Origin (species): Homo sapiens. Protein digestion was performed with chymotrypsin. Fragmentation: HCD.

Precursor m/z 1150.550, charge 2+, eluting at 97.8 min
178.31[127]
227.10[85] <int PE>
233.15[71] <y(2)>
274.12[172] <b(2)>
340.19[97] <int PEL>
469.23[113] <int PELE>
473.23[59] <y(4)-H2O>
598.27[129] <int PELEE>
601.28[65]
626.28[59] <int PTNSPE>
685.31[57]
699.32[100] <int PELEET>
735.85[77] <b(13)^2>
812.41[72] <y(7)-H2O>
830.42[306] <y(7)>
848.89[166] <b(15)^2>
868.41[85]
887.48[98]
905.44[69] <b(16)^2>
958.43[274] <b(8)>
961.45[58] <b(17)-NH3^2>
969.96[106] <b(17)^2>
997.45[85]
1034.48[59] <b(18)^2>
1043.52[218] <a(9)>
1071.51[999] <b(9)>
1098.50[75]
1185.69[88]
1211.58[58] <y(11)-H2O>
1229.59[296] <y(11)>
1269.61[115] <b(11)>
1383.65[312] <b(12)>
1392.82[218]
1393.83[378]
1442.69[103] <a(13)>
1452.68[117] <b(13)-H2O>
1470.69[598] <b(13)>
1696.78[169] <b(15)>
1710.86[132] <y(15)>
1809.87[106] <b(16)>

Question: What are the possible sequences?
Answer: IC(cam)VGC(cam)PRDIPTNSPELEETL (99%)

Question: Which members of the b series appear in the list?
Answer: b2, b8, b9, b11, b12, b13, b15, b16, b17 and b18.